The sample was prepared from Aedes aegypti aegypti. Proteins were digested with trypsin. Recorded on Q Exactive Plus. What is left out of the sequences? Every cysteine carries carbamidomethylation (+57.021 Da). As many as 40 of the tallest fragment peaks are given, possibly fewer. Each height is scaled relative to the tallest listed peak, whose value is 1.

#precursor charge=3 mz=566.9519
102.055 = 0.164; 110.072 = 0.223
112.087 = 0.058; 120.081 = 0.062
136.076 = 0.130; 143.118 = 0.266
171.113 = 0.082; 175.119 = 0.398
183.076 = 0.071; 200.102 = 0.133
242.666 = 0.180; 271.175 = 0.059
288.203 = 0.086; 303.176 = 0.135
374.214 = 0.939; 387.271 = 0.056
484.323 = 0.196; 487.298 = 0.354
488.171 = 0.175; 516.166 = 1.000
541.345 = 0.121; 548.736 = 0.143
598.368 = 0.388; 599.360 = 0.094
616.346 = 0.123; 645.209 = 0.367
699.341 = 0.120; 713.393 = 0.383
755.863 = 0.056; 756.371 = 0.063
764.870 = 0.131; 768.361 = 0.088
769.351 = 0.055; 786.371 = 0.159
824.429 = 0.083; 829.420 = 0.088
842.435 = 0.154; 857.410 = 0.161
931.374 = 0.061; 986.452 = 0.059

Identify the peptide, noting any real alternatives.
* AVNREESAEDGGPVLR, probability 99%

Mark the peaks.
102.055 E immonium, 112.087 R-NH3 immonium, 143.118 a2, 171.113 b2, 175.119 y1, 242.666 y4++, 271.175 y5++, 288.203 y2, 387.271 y3, 484.323 y4, 541.345 y5, 598.368 y6, 699.341 b6, 713.393 y7, 755.863 y14-H2O++, 756.371 y14-H2O++ iso1, 764.870 y14++, 768.361 b7-H2O, 769.351 b7-NH3, 786.371 b7, 824.429 y8-H2O, 829.420 a8, 842.435 y8, 857.410 b8, 986.452 b9

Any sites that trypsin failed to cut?
Yes, 1: after R4.

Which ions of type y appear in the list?
y1, y2, y3, y4, y5, y6, y7, y8 and y14.